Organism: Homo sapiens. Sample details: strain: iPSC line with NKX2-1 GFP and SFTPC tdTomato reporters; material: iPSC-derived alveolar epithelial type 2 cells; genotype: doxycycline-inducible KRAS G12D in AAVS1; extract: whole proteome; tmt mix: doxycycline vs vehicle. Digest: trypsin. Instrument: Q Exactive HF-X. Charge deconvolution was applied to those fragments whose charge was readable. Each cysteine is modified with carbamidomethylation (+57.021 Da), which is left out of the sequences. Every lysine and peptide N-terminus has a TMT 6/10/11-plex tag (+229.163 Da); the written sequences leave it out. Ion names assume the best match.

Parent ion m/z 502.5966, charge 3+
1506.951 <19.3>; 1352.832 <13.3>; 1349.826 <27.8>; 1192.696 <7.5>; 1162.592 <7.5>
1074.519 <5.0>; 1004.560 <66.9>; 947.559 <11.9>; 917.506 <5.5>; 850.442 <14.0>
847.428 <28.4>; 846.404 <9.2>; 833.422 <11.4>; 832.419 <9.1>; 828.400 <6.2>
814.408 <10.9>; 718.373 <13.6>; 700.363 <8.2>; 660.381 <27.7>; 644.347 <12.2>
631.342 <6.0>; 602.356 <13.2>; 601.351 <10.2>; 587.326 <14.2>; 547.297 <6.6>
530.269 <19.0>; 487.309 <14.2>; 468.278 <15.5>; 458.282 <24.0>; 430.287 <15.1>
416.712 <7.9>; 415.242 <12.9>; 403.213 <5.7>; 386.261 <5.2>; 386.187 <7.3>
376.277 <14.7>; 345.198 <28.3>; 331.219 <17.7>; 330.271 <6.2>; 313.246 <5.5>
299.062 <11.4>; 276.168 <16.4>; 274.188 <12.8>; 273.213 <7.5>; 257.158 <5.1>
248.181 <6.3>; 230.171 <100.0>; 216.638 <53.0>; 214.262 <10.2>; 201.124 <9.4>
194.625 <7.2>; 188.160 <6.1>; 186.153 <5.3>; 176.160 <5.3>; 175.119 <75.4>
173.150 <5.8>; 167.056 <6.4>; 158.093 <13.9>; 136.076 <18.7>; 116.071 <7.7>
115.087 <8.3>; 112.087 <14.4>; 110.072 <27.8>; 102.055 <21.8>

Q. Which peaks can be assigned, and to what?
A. y1 +R 175.12 | y2 +R 331.22 | y3²⁺ +T 216.64 | y4 +D 547.30 | y5 +I 660.38 | b1 +D 345.20 | b2 +L 458.28 | b3 +E 587.33 | b4 +G 644.35 | b6 +SD 846.40 | b8 +ID 1074.52 | y1-NH3 158.09 | y3-NH3 415.24 | y4-NH3 530.27 | b6-H2O 828.40 | a2 430.29 | imm E 102.06 | imm R-NH3 112.09 | intact tag 230.17

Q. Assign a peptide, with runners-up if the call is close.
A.
#1 DLEGSDIDTRR [very strong]

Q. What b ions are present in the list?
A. b1, b2, b3, b4, b6 and b8.

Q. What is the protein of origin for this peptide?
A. Exportin-2 (CSE1L, P55060), residues 373 to 383.

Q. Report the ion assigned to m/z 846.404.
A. The m/z 846.404 peak is b6, meaning the first 6 residues (DLEGSD), charge 1+.

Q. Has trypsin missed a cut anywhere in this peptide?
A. No cut occurred after R10, so the count is 1.